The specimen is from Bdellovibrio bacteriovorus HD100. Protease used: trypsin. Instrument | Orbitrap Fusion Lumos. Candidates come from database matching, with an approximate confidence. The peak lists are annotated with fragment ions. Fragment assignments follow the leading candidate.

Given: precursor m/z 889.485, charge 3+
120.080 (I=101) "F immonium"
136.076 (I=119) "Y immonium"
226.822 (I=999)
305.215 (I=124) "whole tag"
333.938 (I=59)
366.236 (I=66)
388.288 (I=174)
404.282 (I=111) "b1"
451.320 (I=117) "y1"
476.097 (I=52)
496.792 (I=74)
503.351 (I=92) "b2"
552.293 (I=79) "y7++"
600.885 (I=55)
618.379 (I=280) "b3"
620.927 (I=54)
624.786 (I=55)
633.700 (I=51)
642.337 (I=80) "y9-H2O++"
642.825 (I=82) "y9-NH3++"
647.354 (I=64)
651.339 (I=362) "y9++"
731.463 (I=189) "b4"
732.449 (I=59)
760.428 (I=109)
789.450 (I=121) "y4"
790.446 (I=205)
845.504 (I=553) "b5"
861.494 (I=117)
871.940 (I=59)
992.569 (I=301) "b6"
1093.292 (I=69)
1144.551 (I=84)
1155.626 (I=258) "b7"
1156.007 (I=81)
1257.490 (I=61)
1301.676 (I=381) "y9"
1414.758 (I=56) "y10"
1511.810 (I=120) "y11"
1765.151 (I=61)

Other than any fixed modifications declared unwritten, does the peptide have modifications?
Yep: a TMTpro tag on the N-terminus and a TMTpro tag on K18.

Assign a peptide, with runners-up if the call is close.
1. (tmtpro)-VVDINFYPIPTAQDSNHK(tmtpro) (prob. 0.99)